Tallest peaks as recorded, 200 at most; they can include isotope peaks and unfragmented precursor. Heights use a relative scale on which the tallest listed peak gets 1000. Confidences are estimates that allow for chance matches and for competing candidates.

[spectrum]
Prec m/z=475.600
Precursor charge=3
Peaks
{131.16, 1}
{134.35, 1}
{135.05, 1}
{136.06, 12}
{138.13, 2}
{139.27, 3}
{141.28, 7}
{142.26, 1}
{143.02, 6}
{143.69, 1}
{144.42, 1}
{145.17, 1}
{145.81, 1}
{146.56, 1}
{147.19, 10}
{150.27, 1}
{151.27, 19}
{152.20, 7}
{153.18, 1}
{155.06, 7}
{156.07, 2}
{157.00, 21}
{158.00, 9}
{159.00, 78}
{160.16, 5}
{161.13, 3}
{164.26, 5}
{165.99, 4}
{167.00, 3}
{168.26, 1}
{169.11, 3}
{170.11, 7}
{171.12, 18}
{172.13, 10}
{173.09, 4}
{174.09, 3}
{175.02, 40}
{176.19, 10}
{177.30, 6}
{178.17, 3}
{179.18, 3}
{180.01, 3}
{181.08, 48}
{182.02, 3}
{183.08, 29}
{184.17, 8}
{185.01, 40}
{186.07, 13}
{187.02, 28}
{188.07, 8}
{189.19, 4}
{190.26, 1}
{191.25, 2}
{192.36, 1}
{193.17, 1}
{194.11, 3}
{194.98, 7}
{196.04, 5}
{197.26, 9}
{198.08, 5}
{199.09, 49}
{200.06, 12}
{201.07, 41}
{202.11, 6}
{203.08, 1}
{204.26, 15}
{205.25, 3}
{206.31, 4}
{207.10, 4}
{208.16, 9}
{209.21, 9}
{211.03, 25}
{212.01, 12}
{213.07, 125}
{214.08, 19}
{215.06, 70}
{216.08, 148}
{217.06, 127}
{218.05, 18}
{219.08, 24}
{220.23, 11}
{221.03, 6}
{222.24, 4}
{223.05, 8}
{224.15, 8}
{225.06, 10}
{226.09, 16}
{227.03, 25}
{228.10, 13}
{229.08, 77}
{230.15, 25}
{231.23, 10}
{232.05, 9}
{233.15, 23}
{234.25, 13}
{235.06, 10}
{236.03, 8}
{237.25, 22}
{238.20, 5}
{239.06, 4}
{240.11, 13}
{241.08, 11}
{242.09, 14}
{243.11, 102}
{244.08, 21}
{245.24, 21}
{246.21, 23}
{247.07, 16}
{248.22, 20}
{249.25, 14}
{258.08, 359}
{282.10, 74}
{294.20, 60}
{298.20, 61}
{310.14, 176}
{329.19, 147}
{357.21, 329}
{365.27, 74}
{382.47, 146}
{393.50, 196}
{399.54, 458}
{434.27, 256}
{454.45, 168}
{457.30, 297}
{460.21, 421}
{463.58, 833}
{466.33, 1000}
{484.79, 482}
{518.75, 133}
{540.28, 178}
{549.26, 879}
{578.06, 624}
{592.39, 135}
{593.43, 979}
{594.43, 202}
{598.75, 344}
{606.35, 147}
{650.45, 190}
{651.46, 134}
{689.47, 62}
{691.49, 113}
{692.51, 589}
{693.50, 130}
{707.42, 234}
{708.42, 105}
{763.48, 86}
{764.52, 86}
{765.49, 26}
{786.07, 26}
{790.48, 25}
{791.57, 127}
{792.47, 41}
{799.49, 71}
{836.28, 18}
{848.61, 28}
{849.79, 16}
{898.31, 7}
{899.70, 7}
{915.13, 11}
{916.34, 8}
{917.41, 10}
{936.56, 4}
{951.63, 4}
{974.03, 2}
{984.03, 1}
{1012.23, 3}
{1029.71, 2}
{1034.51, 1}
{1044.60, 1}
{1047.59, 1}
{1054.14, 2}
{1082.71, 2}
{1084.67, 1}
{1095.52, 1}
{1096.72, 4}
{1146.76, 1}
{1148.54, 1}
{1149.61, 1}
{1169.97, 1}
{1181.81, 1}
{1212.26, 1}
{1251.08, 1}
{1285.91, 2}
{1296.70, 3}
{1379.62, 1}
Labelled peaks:
  181.08 y1
  201.07 a2
  211.03 b2-18
  229.08 b2
  310.14 y2
  329.19 y5^2+
  399.54 y10^3+
  434.27 y7^2+
  457.30 b4
  484.79 y8^2+
  540.28 b5-18 or y9-18^2+
  549.26 y9^2+
  598.75 y10^2+
Peptide: EVVETPLLHPER[Label:13C(6)]
Est. probability: 99%
Explained intensity: 26%
Bonds covered: 7 of 11
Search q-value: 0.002
Protein match: 26S proteasome regulatory subunit 7 (PSMC2, P35998)
Residues: 189-200
Observed mass: 1423.778 Da

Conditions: Sample from Homo sapiens. Affinity purification of GFP-tagged H/ACA RNP proteins (NAF1, NHP2, GAR1) from inducible HEK293 cells with SILAC labelling against control cells without the tagged protein. The aim is to map the interactome and the assembly intermediates of box H/ACA RNPs. Digestion of the proteins employed trypsin. Note that the instrument was LTQ Orbitrap Elite. MS2 resolution: low (0.5 m/z tolerance).